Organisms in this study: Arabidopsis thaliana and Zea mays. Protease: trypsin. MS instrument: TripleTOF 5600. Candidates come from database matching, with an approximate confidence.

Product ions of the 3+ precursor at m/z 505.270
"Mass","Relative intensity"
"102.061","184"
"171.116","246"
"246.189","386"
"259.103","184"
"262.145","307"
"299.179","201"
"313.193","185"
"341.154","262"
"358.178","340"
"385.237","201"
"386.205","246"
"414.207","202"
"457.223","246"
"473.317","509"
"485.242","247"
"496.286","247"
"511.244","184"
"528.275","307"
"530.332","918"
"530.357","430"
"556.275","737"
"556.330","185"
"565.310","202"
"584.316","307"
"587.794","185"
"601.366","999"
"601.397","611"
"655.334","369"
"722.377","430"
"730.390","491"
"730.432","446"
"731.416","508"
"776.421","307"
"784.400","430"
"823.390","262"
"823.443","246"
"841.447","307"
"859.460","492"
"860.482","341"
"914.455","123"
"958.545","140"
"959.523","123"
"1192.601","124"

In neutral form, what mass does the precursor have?
A neutral mass of 1512.788 Da follows from (m/z − 1.00728) × 3.

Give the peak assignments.
b2 171.116, y2 246.189, b4 313.193, y5 473.317, b6 485.242, y6 530.332, b7 556.275, y7 601.366, b8 655.334, y8 730.390, b9 784.400, y9-H2O 841.447, y9 859.460, y10 958.545

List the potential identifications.
VAAADGAVEEAGGGLVK
Confidence in the match: near certain, 99%

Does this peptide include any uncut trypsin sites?
Missed sites: 0.